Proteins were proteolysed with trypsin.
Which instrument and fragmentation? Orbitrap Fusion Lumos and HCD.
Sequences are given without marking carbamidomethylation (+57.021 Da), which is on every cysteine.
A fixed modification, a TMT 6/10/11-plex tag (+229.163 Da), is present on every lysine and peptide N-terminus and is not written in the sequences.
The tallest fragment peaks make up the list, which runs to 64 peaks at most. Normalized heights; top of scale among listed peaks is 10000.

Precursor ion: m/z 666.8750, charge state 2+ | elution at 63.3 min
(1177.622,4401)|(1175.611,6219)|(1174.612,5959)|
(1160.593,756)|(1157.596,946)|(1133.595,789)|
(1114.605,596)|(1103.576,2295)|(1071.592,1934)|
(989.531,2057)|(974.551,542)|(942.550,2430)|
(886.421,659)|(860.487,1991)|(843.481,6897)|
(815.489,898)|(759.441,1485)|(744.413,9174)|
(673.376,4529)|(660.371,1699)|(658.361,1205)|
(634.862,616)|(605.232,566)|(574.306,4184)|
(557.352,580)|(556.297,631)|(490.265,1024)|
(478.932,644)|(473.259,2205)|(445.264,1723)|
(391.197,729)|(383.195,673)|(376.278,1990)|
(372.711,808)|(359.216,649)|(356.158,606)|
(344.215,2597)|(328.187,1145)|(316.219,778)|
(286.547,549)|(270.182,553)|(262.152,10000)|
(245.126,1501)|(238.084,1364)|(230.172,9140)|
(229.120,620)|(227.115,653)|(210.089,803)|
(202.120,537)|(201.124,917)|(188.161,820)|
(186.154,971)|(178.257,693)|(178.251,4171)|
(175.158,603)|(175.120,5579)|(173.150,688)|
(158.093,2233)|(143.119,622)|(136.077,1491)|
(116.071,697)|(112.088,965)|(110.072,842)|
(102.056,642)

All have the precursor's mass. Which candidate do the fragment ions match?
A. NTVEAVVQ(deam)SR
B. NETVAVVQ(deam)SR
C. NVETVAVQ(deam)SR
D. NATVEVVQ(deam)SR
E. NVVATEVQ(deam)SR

Option B. Number of matched b and y ions: 13 for A, 16 for B, 11 for C, 10 for D and 9 for E.

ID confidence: 0.99
Peak labels: 102.056 imm. E | 112.088 imm. R-NH3 | 158.093 y_1-NH3 | 175.120 y_1 | 201.124 int. TV | 229.120 int. VQ(deam) | 230.172 intact tag | 245.126 y_2-NH3 | 262.152 y_2 | 270.182 int. VAV | 316.219 a_1 | 328.187 int. VVQ(deam) | 344.215 b_1 | 391.197 y_3 | 445.264 a_2 | 473.259 b_2 | 490.265 y_4 | 556.297 b_3-H2O | 574.306 b_3 | 658.361 p-NH3 2+ | 660.371 y_6 | 673.376 b_4 | 744.413 b_5 | 759.441 y_7 | 815.489 a_6 | 843.481 b_6 | 860.487 y_8 | 942.550 b_7 | 989.531 y_9 | 1071.592 b_8